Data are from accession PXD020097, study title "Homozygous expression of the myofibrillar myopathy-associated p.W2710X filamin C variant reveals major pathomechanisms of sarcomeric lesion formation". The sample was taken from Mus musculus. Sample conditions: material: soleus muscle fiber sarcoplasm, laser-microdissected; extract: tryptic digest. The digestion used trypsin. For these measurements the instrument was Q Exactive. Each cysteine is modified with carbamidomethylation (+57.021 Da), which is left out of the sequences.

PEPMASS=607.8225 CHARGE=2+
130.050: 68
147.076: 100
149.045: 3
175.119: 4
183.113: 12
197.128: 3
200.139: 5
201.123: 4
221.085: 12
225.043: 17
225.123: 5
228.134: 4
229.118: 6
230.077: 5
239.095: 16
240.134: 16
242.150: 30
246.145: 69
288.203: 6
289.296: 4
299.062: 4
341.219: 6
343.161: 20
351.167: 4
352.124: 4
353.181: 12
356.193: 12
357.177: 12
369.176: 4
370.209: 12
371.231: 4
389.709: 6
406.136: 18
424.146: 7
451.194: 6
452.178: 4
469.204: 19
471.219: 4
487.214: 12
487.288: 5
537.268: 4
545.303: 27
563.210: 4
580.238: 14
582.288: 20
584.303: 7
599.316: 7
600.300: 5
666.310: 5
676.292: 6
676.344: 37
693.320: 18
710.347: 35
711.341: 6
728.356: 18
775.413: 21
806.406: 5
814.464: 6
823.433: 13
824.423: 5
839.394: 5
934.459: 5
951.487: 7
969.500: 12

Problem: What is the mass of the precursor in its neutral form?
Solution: It comes to 1213.630 Da, via (m/z − 1.00728) × 2.

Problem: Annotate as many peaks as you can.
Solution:
147.08,y1 +Q
246.15,y2 +V
487.29,y4 +LQ
487.21,b4
600.30,b5 +L
728.36,b6 +Q
969.50,b8 +LQ
130.05,y1-NH3
228.13,y2-H2O
229.12,y2-NH3
356.19,y3-H2O
357.18,y3-NH3
240.13,b2-H2O
469.20,b4-H2O
582.29,b5-H2O
710.35,b6-H2O
823.43,b7-H2O
951.49,b8-H2O
230.08,ND internal
242.15,LQ internal
341.22,LQV internal
343.16,NDL internal
370.21,QLQ internal
471.22,NDLQ internal

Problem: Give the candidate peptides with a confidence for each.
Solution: EKNDLQLQVQ, 0.99